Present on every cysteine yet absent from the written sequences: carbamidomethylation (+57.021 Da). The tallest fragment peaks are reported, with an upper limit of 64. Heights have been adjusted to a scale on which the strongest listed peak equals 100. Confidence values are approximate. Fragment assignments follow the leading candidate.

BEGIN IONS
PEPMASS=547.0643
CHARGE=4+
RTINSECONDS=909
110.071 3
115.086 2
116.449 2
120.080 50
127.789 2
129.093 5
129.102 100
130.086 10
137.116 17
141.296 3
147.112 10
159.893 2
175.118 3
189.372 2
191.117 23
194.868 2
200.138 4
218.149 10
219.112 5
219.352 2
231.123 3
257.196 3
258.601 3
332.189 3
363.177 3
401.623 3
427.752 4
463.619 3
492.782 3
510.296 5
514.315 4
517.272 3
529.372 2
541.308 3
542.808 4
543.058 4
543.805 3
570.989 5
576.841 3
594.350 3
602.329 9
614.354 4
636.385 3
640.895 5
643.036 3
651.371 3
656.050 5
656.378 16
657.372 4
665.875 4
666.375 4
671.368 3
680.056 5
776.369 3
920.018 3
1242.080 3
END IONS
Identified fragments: 147.112 = y1 +K, 218.149 = y2 +A, 332.189 = y3 +N, 517.272 = y5 +AN, 602.329 = y11++, 666.375 = y12++ +K, 570.989 = y15+++ +HNK, 920.018 = y16++ +K, 656.378 = y17+++ +K, 680.056 = y18+++ +A, 510.296 = y18++++, 219.112 = b2 +FA, 427.752 = b7++, 576.841 = b10++ +KGL, 640.895 = b11++ +K, 129.102 = y1-H2O, 130.086 = y1-NH3, 200.138 = y2-H2O, 594.350 = b5-H2O, 191.117 = a2, 542.808 = prec-NH3++++, 257.196 = internal KK, 110.071 = imm(H), 120.080 = imm(F), 543.058 = prec-NH3++++ iso1
Top candidate: FAKKHNKKGLKKMQ(deam)ANNAK (prob. 0.45); alternatively FAKKHNKKGLKKMQAN(deam)NAK (prob. 0.30); alternatively FAKKHNKKGLKKMQANN(deam)AK (prob. 0.15); alternatively FAKKHN(deam)KKGLKKMQANNAK (prob. 0.05)
Protein: Large ribosomal subunit protein eL29 (RPL29, P47914); Species: Homo sapiens

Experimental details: Organism of origin: Homo sapiens. SILAC-labelled cell lysates mixed, limited proteolysis with proteinase K followed by trypsin (double digestion) or trypsin only (single digestion); bottom-up LC-MS/MS on a Q Exactive, three technical injections per biological replicate. Conditions of this sample: material: cell lysate; method: SILAC, Q Exactive; silac pair: MCF-10A vs MCF-7. Digested with trypsin. For these spectra the fragmentation method was HCD.